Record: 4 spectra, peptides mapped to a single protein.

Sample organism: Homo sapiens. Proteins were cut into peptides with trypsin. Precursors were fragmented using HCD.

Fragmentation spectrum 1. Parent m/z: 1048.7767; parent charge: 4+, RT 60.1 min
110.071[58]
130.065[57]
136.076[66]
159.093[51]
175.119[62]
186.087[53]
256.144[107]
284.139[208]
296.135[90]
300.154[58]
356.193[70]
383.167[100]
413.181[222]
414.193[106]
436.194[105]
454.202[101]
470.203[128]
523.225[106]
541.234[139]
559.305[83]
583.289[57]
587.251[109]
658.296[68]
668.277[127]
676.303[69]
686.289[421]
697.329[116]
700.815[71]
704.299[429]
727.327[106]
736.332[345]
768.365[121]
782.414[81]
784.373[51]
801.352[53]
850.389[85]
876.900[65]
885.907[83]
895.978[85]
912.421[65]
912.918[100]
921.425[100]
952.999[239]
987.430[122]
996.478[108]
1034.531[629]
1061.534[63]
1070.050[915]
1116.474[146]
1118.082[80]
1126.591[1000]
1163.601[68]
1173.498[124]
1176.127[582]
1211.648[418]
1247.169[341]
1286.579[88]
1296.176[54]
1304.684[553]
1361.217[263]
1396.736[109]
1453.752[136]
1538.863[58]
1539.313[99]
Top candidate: ASHSASYPWEGLNALDAAVLAYNNLSVFRQQMKPTWR - very strong
Fragment assignments:
175.119  y1+
782.414  y12++
895.978  y14++
952.999  y15++
1034.531  y16++
1070.050  y17++
1126.591  y18++
1176.127  y19++
1211.648  y20++
1247.169  y21++
1304.684  y22++
1361.217  y23++
1396.736  y24++
1453.752  y25++
1163.601  y30+++
296.135  b3+
383.167  b4+
454.202  b5+
541.234  b6+
704.299  b7+
801.352  b8+
987.430  b9+
1116.474  b10+
1173.498  b11+
587.251  b11++
1286.579  b12+
700.815  b13++
736.332  b14++
850.389  b16++
885.907  b17++
921.425  b18++
1061.534  y17-NH3++
1118.082  y18-NH3++
436.194  b5-H2O+
523.225  b6-H2O+
686.289  b7-H2O+
727.327  b14-H2O++
876.900  b17-H2O++
912.421  b18-H2O++
912.918  b18-NH3++
676.303  a7+
186.087  int NA
256.144  int PW-CO
284.139  int PW
300.154  int EGL
356.193  int GLNA
413.181  int PWE
470.203  int PWEG
583.289  int PWEGL
697.329  int PWEGLN
110.071  H immonium
136.076  Y immonium
159.093  W immonium

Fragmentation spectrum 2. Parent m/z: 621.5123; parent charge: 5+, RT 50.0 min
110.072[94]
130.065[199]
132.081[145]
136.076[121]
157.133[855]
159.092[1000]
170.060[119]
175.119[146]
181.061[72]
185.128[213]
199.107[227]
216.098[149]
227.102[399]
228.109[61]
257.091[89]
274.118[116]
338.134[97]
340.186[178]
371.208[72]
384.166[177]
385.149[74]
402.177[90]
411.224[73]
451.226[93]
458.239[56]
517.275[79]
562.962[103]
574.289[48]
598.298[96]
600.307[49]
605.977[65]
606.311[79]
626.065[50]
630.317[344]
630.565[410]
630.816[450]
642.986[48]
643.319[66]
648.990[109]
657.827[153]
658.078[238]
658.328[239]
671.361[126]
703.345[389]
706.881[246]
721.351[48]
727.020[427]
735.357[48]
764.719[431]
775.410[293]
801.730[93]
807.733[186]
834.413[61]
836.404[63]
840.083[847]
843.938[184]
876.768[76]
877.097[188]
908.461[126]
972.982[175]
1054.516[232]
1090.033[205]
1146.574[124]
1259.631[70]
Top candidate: AIWSQPELAYEEHHAHRVLTHFFER - very strong
Fragment assignments:
175.119  y1+
451.226  y3+
598.298  y4+
735.357  y5+
836.404  y6+
671.361  y10++
706.881  y11++
775.410  y12++
517.275  y12+++
843.938  y13++
562.962  y13+++
908.461  y14++
605.977  y14+++
972.982  y15++
648.990  y15+++
1054.516  y16++
703.345  y16+++
1090.033  y17++
727.020  y17+++
1146.574  y18++
764.719  y18+++
807.733  y19+++
1259.631  y20++
840.083  y20+++
185.128  b2+
371.208  b3+
458.239  b4+
157.133  a2+
199.107  int PE-CO
216.098  int SQ
227.102  int PE
274.118  int WS
340.186  int PEL
384.166  int WSQ-H2O
402.177  int WSQ
411.224  int PELA
574.289  int PELAY
110.072  H immonium
136.076  Y immonium
159.092  W immonium
606.311  y14+++ isotope

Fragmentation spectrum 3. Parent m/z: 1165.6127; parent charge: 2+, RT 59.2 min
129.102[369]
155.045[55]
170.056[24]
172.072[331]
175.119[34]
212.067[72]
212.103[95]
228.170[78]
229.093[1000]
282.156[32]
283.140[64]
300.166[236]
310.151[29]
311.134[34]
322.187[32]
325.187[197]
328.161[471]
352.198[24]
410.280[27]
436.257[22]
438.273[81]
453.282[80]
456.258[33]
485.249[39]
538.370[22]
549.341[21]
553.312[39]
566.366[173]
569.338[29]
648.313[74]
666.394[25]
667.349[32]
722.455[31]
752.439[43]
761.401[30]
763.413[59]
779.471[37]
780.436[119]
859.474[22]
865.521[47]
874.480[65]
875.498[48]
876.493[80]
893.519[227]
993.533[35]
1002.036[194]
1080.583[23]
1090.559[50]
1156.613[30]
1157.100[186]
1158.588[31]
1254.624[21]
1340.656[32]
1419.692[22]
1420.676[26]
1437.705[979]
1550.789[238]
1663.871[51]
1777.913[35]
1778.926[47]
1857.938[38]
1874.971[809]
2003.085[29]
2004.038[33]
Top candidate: NGGVKPNIIPSYSELIYYFR - very strong
Fragment assignments:
175.119  y1+
322.187  y2+
485.249  y3+
648.313  y4+
761.401  y5+
874.480  y6+
1090.559  y8+
1340.656  y10+
1437.705  y11+
1550.789  y12+
1663.871  y13+
1777.913  y14+
1874.971  y15+
1002.036  y16++
172.072  b2+
229.093  b3+
328.161  b4+
456.258  b5+
553.312  b6+
667.349  b7+
780.436  b8+
893.519  b9+
1419.692  y11-H2O+
1420.676  y11-NH3+
1857.938  y15-NH3+
155.045  b2-NH3+
212.067  b3-NH3+
310.151  b4-H2O+
311.134  b4-NH3+
763.413  b8-NH3+
876.493  b9-NH3+
300.166  a4+
752.439  a8+
865.521  a9+
1156.613  prec-H2O++
1157.100  prec-NH3++
212.103  int PN
228.170  int VK
325.187  int PNI
438.273  int PNII
453.282  int KPNI
1778.926  y14+ isotope

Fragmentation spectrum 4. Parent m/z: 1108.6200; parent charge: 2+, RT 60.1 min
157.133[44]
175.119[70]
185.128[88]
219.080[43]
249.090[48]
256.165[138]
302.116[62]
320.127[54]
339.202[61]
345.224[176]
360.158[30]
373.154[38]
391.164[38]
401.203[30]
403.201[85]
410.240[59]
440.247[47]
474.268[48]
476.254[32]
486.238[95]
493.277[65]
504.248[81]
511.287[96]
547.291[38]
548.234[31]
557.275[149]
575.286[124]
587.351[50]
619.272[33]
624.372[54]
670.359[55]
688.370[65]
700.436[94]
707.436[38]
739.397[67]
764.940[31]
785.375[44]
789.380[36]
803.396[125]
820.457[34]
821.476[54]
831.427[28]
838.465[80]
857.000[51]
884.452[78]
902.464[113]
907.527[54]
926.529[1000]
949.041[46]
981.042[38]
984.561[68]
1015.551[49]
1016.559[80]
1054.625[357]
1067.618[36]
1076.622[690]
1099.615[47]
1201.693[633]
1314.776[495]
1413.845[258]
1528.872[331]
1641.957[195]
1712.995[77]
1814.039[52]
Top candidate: ALAM(ox)TALDVIFKPELLEGIR - very strong
Fragment assignments:
175.119  y1+
345.224  y3+
474.268  y4+
587.351  y5+
700.436  y6+
926.529  y8+
1054.625  y9+
1201.693  y10+
1314.776  y11+
1413.845  y12+
1528.872  y13+
764.940  y13++
1641.957  y14+
821.476  y14++
1712.995  y15+
857.000  y15++
1814.039  y16+
907.527  y16++
981.042  y17++
1016.559  y18++
185.128  b2+
256.165  b3+
403.201  b4+
504.248  b5+
575.286  b6+
688.370  b7+
803.396  b8+
902.464  b9+
1015.551  b10+
949.041  y17-CH4SO++
984.561  y18-CH4SO++
339.202  b4-CH4SO+
440.247  b5-CH4SO+
486.238  b5-H2O+
511.287  b6-CH4SO+
557.275  b6-H2O+
624.372  b7-CH4SO+
670.359  b7-H2O+
739.397  b8-CH4SO+
838.465  b9-CH4SO+
884.452  b9-H2O+
157.133  a2+
476.254  a5+
547.291  a6+
1076.622  prec-CH4SO++
1099.615  prec-H2O++
219.080  int AM(ox)
249.090  int M(ox)T
302.116  int AM(ox)T-H2O
320.127  int AM(ox)T
391.164  int AM(ox)TA
401.203  int TALD

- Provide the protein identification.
  Xaa-Arg dipeptidase (PM20D2, Q8IYS1).

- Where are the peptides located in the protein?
  AIWSQPELAYEEHHAHRVLTHFFER (44-68), ASHSASYPWEGLNALDAAVLAYNNLSVFRQQMKPTWR (214-250), NGGVKPNIIPSYSELIYYFR (257-276), ALAMTALDVIFKPELLEGIR (400-419).

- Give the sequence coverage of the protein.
  23%, that is 102 of 436 residues.